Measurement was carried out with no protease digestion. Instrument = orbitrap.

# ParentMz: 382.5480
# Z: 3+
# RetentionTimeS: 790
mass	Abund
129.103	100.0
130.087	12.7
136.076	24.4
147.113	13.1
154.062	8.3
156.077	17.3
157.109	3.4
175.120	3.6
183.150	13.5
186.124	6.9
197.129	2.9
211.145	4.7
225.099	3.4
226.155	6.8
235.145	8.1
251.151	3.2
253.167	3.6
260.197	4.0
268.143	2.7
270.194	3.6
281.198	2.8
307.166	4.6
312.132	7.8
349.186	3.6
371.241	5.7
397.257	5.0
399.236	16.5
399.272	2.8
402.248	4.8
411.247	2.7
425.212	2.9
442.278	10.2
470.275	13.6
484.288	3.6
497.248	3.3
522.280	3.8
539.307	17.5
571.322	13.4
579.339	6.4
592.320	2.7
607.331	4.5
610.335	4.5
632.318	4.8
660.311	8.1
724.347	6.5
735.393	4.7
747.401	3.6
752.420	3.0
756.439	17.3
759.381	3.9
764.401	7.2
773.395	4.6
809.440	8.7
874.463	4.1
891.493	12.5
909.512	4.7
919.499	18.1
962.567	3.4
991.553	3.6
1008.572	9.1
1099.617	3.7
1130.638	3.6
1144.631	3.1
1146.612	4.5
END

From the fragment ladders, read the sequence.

Charge 3+ and m/z 382.5480 put the neutral mass of the precursor at 1144.622 Da.

y ions: C-terminus first, starting mass water plus a proton (19.018):
y1 156.077: +137.059 = H
y3 411.247: +255.170 = possibly R + V
y4 539.307: +128.060 = Q
y6 747.401: +208.094 = possibly A + H
Whole peptide (MH+) minus the last y ion: 398.23 = a stretch of undetermined residues

Start at 1.007 (a proton) and follow the b series from the N-terminus:
b2 270.194: +269.187 = possibly L/I + R
b3 399.236: +129.042 = E
b4 470.275: +71.039 = A
b5 607.331: +137.056 = H
b6 735.393: +128.062 = Q
b7 891.493: +156.100 = R
Step from the final b ion to the whole peptide (MH+ - H2O): 236.13 = possibly H + V

The complement of y 156.077 lies 99.07 from b 891.493: V

That gives (269.187 Da)EAHQRVH; these steps do not settle the rest.

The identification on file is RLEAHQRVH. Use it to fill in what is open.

RL weighs 269.185, for the gap of 269.187.
Peptide mass: 1144.621 Da (calculated).

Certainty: almost certain, 98%
Identified fragments: 156.08: y1+, 411.25: y3+, 539.31: y4+, 747.40: y6+, 270.19: b2+, 399.24: b3+, 470.28: b4+, 607.33: b5+, 735.39: b6+, 891.49: b7+, 522.28: y4-NH3+, 253.17: b2-NH3+, 874.46: b7-NH3+, 371.24: a3+, 442.28: a4+, 579.34: a5+
Probably mixed in: KVYGKSSHLK, charge 3, m/z 382.89; its peaks: 147.11: y1+, 260.20: y2+, 397.26: y3+, 484.29: y4+, 571.32: y5+, 756.44: y7+, 919.50: y8+